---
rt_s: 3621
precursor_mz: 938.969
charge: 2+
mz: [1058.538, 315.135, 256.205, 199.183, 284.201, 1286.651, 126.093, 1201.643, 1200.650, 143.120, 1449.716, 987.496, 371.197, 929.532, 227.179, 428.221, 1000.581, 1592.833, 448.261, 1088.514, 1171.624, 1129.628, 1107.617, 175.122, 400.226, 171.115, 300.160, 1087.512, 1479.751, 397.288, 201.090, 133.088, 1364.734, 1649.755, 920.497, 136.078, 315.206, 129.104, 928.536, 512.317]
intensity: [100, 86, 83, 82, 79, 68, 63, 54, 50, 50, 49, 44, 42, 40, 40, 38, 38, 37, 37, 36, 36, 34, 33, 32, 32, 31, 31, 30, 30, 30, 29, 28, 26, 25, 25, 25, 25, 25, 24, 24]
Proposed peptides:
* AENLYDIANNLES(fo)NLR [0.80]
Annotated peaks:
- 136.078: immonium Y
- 175.122: y1
- 201.090: b2
- 300.160: internal DIA
- 315.135: b3
- 400.226: a4
- 428.221: b4
- 987.496: y8
- 1058.538: y9
- 1171.624: y10
- 1286.651: y11
- 1449.716: y12

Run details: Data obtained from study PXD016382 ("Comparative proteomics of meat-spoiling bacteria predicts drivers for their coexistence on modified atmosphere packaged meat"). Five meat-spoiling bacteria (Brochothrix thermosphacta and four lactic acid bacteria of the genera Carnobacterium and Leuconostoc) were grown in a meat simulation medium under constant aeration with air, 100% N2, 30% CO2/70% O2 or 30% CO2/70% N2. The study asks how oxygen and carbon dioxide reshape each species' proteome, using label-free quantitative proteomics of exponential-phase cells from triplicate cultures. Sample conditions: material: bacterial cells; medium: meat simulation medium; time: exponential growth phase. Enzyme: trypsin. Instrument = Q Exactive HF-X; fragmentation = HCD.